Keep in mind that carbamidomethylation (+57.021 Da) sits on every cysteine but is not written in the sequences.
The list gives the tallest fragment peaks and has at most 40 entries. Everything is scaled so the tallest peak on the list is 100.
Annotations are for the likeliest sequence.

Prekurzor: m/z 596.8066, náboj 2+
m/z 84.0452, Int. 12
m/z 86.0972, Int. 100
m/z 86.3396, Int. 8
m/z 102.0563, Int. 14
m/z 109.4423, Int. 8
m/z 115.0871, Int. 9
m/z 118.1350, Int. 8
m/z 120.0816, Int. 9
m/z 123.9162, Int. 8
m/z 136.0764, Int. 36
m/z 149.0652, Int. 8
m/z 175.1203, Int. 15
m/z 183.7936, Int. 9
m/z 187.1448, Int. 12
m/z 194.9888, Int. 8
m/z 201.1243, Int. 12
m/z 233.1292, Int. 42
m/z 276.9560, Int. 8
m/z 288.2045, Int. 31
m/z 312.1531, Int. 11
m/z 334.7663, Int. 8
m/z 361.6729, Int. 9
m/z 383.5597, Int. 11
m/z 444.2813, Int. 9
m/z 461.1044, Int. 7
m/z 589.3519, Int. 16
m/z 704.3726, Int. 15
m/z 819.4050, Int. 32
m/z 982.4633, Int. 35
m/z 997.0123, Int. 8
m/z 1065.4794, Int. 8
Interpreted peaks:
- Imm-L/I, 86.0972
- Imm-Y, 136.0764
- y1, 175.1203
- y2, 288.2045
- y5, 589.3519
- y6, 704.3726
- y7, 819.4050
- y8, 982.4633
Sequence: LPYDDVAMLR
Certainty: very strong, 99%
PTMs: none; Precursor error: +2.4 ppm; Intensity explained: 53%; Bonds covered: 6 of 9; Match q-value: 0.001; From protein: NADH-ubiquinone oxidoreductase 78 kDa subunit, mitochondrial (SMACR_02450, A0A8S8ZSA0); Protein positions: 638-647

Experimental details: The sample originates from Sordaria macrospora. Recorded for this sample: material: mycelium, biotin affinity-enriched proteins; medium: Biomalt maize medium. The digesting enzyme was trypsin. MS used: Q Exactive HF. Charge deconvolution was applied to those fragments whose charge was readable.